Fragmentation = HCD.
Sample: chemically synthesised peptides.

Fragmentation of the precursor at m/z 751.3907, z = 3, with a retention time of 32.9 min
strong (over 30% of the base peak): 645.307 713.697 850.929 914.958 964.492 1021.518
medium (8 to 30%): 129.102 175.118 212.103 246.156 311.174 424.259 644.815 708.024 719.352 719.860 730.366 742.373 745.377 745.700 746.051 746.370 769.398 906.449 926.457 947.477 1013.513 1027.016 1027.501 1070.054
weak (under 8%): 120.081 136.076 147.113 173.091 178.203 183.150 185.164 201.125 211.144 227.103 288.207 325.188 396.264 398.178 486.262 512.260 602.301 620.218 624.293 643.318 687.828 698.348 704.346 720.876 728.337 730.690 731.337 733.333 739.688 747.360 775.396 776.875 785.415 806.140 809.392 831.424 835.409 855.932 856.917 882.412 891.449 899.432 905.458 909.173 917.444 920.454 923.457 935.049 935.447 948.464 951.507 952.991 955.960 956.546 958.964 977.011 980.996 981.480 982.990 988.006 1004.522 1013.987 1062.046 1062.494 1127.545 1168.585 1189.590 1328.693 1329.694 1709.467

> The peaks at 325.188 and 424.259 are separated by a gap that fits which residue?
Gap 99.071: valine (V), residue mass 99.068.

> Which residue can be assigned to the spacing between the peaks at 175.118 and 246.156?
The step is 71.038; alanine (A) has residue mass 71.037 and matches it.

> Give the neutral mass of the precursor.
M = (m/z − 1.00728) × 3 = 2251.150 Da.

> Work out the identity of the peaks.
y1 +R = 175.118, y2 +A = 246.156, y4 +HE = 512.260, y6 +SE = 728.337, y10 = 1168.585, y12²⁺ +NR = 719.860, y13²⁺ +V = 769.398, y14²⁺ +Y = 850.929, y15²⁺ +Q = 914.958, y16²⁺ +V = 964.492, y17²⁺ +N = 1021.518, y18²⁺ +P = 1070.054, y18³⁺ = 713.697, b2 +IP = 211.144, b3 +N = 325.188, b4 +V = 424.259, b11 = 1328.693, y7-H2O = 809.392, y8-H2O = 906.449, y16-NH3²⁺ = 955.960, b6-NH3 = 698.348, a2 = 183.150, a4 = 396.264, precursor-H2O³⁺ = 745.377, precursor-NH3³⁺ = 745.700, int PNV = 311.174, imm. F = 120.081, imm. Y = 136.076, b11+i = 1329.694

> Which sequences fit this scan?
IPNVQYVNRPFPVSEHEAR
P(correct): 99%